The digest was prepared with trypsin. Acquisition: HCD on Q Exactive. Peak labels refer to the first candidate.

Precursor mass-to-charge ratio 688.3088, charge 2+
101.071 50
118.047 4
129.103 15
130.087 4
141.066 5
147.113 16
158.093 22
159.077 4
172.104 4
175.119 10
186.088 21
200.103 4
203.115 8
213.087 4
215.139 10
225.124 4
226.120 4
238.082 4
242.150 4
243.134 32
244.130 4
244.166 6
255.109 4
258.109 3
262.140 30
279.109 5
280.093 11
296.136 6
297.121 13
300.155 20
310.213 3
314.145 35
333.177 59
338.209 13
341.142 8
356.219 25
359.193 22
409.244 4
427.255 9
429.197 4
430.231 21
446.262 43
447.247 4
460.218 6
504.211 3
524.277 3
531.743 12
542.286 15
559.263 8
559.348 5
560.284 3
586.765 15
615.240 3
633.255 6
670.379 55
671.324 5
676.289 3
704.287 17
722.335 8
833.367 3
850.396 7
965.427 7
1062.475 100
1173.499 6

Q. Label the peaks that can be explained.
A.
147.113 y1 +K
262.140 y2 +D
359.193 y3 +P
430.231 y4 +A
722.335 y6 +YE
850.396 y7 +Q
965.427 y8 +D
1062.475 y9 +P
531.743 y9++
186.088 b2 +NA
314.145 b3 +Q
129.103 y1-H2O
130.087 y1-NH3
244.130 y2-H2O
833.367 y7-NH3
1173.499 y10-NH3
586.765 y10-H2O++
296.136 b3-H2O
297.121 b3-NH3
158.093 a2
200.103 internal AQ
213.087 internal PD
226.120 internal QP
504.211 internal PDQY
633.255 internal PDQYE
704.287 internal PDQYEA
101.071 imm(Q)

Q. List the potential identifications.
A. NAQPDQYEAPDK [confident]

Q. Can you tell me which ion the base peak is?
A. The peak at m/z 1062.475 is y9: the last 9 residues (PDQYEAPDK), charge 1+.

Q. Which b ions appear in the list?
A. b2 and b3.

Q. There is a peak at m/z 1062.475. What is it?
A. The peak at m/z 1062.475 is assigned to y9, which represents the last 9 residues (PDQYEAPDK), charge 1+.

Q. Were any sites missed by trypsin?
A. None present.